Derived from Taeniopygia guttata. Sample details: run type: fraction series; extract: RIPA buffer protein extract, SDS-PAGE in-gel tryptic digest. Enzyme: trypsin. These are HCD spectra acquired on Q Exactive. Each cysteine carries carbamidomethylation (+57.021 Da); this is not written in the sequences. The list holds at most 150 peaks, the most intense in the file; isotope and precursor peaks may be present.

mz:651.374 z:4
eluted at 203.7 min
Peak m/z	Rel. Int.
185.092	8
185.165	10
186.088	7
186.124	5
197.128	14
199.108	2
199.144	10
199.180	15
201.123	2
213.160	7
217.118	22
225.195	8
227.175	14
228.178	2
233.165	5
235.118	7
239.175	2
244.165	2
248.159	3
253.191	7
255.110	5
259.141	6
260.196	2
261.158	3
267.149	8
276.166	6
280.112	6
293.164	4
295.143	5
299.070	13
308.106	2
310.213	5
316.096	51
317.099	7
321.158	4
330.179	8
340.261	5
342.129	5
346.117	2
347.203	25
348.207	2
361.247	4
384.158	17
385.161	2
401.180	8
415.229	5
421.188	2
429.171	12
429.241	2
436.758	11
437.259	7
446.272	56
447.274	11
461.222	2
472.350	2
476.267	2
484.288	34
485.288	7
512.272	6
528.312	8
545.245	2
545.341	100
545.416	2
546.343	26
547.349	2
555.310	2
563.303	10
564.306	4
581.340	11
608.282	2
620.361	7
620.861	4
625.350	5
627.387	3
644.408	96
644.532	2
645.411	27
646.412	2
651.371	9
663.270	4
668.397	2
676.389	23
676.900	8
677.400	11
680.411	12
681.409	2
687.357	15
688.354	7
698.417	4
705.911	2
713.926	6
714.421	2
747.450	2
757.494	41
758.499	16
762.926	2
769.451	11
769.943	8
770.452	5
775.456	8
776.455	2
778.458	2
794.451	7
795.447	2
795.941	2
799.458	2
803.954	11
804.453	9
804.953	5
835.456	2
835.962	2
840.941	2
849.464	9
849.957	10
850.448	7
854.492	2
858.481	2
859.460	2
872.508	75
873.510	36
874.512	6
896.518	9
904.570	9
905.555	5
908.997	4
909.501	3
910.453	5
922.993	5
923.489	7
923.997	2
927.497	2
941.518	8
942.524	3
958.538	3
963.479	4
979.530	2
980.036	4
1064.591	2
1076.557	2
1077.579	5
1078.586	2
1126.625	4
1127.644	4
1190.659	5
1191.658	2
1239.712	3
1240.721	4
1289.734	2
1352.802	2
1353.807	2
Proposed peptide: none found
Neutral mass: 2601.467 Da